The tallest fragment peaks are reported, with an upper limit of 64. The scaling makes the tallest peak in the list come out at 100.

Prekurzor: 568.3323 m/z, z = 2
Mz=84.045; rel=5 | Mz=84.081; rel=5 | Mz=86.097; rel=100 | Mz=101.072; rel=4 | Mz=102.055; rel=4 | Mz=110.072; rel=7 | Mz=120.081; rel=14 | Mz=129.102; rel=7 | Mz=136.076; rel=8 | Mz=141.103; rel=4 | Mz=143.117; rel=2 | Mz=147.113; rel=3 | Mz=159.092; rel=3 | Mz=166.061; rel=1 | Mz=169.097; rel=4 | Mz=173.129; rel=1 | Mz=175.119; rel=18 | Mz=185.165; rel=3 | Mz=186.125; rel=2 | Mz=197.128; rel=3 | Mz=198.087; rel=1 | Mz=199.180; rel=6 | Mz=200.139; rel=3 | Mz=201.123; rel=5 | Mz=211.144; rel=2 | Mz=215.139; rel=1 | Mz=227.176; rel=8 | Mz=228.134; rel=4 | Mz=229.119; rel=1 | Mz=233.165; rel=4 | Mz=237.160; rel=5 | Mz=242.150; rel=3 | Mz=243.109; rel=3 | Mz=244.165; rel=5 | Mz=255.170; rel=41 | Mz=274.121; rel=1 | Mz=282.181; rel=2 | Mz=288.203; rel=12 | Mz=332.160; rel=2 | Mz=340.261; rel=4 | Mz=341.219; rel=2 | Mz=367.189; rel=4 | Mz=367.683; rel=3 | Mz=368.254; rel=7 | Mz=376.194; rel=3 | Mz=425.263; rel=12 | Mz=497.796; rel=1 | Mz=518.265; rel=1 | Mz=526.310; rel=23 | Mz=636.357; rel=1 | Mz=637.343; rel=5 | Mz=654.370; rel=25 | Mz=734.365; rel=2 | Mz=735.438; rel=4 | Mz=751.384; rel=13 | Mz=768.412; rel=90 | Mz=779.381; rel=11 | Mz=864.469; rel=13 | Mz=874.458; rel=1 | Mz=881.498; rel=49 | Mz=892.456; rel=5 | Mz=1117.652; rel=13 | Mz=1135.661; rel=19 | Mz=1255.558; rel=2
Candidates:
1. [+27.9949]-ILLNQTHLR [0.85]
2. anything else [0.15]
Molecular formula: C50H86N16O14 | Calculated monoisotopic mass: 1134.6509 Da | Precursor error: -0.8 ppm | Share of listed intensity explained: 77% | Bonds covered: 8 of 8 | Protein match: Elongation factor 3 (SMACR_03040, A0A8S8ZNZ7) | Protein's organism: Sordaria macrospora | Precursor neutral mass: 1134.650 Da
Peaks accounted for: 175.119 [y1 +R], 288.203 [y2 +L], 425.263 [y3 +H], 526.310 [y4 +T], 654.370 [y5 +Q], 768.412 [y6 +N], 881.498 [y7 +L], 497.796 [y8^2 +L], 255.170 [b2 +[+27.9949]-IL], 368.254 [b3 +L], 636.357 [y5-H2O], 637.343 [y5-NH3], 751.384 [y6-NH3], 376.194 [y6-NH3^2], 864.469 [y7-NH3], 237.160 [b2-H2O], 227.176 [a2], 340.261 [a3], 1135.661 [precursor], 200.139 [internal LN-CO], 228.134 [internal LN], 243.109 [internal NQ], 341.219 [internal LLN], 84.045 [Q-NH3 immonium], 86.097 [L/I immonium], 101.072 [Q immonium], 110.072 [H immonium]

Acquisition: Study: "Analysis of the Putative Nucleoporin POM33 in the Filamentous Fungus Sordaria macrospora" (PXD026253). The sample was taken from Sordaria macrospora. Recorded for this sample: material: mycelium; medium: biomalt maize medium (BMM), liquid; time: 3 days growth; extract: anti-TagRFP-T pulldown, in-gel tryptic digest. The peptides come from proteins digested with trypsin. Recorded on Q Exactive HF. The peak lists were processed by MaxQuant, which moves fragments of known charge to their 1+ m/z.